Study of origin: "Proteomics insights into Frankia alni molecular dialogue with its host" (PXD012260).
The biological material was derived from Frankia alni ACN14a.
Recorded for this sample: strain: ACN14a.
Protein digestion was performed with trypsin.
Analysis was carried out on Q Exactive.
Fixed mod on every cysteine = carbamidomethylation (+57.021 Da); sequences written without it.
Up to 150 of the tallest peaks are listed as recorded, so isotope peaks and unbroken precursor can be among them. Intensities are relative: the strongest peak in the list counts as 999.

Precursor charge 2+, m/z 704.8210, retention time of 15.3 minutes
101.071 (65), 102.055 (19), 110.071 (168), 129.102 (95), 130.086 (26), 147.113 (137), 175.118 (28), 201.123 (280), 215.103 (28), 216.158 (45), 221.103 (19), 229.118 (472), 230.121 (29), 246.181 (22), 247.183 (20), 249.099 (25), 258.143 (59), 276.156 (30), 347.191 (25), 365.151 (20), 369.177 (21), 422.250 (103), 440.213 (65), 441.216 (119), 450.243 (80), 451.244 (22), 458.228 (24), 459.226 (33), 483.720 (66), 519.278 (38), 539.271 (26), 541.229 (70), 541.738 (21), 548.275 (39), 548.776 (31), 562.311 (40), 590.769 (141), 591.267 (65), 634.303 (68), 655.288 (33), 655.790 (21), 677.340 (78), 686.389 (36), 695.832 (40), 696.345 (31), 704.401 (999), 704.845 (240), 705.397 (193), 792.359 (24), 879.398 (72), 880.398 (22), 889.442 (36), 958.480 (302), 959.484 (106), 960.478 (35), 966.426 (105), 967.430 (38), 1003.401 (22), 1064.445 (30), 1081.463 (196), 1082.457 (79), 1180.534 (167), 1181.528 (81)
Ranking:
* VEVDSSDDRMQK | 99%
Modifications: none
Theoretical neutral mass: 1407.6300 Da
Precursor error: -1.8 ppm
Backbone bonds with an ion: 9 of 11
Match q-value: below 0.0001
Source protein: Threonine--tRNA ligase (thrS, Q0RFD7)
Measured neutral mass: 1407.627 Da
Residues the ladder does not order: R9-Q11
Identified fragments:
imm Q: 101.071
imm E: 102.055
y1-H2O: 129.102
y1-NH3: 130.086
y1: 147.113
a2: 201.123
int(VD): 215.103
b2: 229.118
b2 M+1: 230.121
y2-NH3: 258.143
y8²⁺: 483.720
y9²⁺: 541.229
y4: 562.311
y10²⁺: 590.769
y10²⁺ M+1: 591.267
y11²⁺: 655.288
y11²⁺ M+1: 655.790
y5: 677.340
y6: 792.359
y7: 879.398
y7 M+1: 880.398
y8: 966.426
y8 M+1: 967.430
y9-NH3: 1064.445
y9: 1081.463
y9 M+1: 1082.457
y10: 1180.534
y10 M+1: 1181.528